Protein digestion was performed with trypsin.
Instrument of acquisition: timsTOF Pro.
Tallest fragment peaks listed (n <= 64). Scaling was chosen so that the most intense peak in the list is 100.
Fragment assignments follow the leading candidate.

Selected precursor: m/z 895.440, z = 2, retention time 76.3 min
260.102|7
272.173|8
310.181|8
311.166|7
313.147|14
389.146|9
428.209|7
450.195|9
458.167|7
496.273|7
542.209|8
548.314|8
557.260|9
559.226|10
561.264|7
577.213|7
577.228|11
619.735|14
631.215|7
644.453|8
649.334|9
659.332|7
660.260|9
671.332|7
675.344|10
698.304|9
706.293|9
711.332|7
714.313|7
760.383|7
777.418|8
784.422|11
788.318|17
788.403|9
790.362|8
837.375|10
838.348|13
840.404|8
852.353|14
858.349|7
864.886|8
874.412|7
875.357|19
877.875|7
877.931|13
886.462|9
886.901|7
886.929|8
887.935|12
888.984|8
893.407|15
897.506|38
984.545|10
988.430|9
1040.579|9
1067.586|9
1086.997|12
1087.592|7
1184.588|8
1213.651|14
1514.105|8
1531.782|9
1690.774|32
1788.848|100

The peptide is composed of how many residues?
It contains 15 residues.

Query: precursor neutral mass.
From (m/z − 1.00728) × 2 we get 1788.865 Da.

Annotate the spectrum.
ion	m/z
b2	260.10
y2	310.18
b3	389.15
b4-H2O	458.17
b5-H2O	559.23
b5	577.23
y11-NH3 2+	649.33
y5	671.33
y6	784.42
b7-H2O	788.32
y14-NH3 2+	837.38
b8-H2O	875.36
precursor-NH3 2+	886.93
y7	897.51
y8	984.55
b9-H2O	988.43
y9-H2O	1067.59
y10	1213.65
y14	1690.77

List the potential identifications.
VC[Carbamidomethyl]ESTQTSIIDFVYK
Confidence in the match: very strong